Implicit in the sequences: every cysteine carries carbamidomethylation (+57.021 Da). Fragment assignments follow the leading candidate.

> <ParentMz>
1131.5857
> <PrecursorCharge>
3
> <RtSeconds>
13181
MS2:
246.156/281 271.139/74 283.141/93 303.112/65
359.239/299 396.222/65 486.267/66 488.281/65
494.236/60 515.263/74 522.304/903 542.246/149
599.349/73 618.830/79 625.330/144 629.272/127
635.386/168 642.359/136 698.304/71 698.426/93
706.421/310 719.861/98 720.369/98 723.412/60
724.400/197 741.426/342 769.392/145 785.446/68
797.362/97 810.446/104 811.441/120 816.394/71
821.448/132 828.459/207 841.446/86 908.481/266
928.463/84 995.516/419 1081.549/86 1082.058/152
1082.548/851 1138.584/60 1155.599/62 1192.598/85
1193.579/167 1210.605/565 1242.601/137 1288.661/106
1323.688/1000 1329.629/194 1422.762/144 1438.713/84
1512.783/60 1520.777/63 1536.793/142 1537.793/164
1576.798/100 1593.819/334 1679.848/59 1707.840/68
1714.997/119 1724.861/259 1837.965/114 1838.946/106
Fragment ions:
* 246.156 = y2
* 359.239 = y3
* 522.304 = y4
* 635.386 = y5
* 706.421 = y6
* 821.448 = y7
* 908.481 = y8
* 995.516 = y9
* 1082.548 = y10
* 1210.605 = y11
* 1323.688 = y12
* 1422.762 = y13
* 1536.793 = y14
* 1593.819 = y15
* 1724.861 = y16
* 642.359 = b7
* 741.426 = b8
* 828.459 = b9
* 1155.599 = b12
* 1192.598 = y11-H2O
* 1193.579 = y11-NH3
* 1576.798 = y15-NH3
* 1707.840 = y16-NH3
* 625.330 = b7-NH3
* 723.412 = b8-H2O
* 724.400 = b8-NH3
* 810.446 = b9-H2O
* 1138.584 = b12-NH3
* 618.830 = b13-H2O++
* 1438.713 = b15-H2O
* 719.861 = b15-H2O++
* 1537.793 = b16-H2O
* 769.392 = b16-H2O++
* 1838.946 = b19-H2O
* 271.139 = int GNV
* 303.112 = int MGN
* 542.246 = int PETVD
* 720.369 = b15-H2O++ M+1
Best match: [+43.0058]-AALSAGKVSPETVDSVIMGNVLQSSSDAIYLAR (medium); alternatively AALSAGK[+43.0058]VSPETVDSVIMGNVLQSSSDAIYLAR (very low)
Source protein: 3-ketoacyl-CoA thiolase, mitochondrial (ACAA2, P42765) | Precursor neutral mass: 3391.735 Da

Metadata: Derived from Homo sapiens. Experimental condition: strain: LoVo. For digestion, trypsin was used. Method used for fragmentation: HCD.